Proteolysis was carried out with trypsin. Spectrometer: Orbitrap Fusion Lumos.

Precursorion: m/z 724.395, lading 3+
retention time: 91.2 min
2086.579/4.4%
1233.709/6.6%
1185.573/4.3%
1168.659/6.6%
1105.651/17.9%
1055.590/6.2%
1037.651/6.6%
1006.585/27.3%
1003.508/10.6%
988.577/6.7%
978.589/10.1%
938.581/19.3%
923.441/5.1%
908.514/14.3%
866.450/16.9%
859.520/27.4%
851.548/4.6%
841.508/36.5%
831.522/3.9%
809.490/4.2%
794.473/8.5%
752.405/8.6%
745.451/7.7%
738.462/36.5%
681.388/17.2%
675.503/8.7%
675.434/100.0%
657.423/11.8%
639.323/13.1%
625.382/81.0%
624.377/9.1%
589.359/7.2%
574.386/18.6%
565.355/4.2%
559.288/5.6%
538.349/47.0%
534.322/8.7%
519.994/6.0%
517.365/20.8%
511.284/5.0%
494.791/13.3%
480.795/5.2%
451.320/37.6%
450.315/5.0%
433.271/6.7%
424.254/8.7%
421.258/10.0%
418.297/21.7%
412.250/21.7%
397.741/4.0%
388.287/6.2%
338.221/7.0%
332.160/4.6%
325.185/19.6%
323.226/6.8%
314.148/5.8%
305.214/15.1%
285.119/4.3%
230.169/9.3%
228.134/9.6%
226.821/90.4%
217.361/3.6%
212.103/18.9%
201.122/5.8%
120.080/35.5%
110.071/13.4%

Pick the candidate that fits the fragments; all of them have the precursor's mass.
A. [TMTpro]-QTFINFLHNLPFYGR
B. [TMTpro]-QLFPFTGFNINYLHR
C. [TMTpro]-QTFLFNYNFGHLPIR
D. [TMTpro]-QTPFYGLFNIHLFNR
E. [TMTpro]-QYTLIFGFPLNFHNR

Option A.

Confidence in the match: very strong, 99%
Identified fragments:
Imm-F	120.080
b3	681.388
y7	866.450
intact tag	305.214
b5	908.514
Imm-H	110.071
y5	639.323
y8	1003.508
b2	534.322
y6	752.405
b4	794.473
b1	433.271
b7	1168.659
b6	1055.590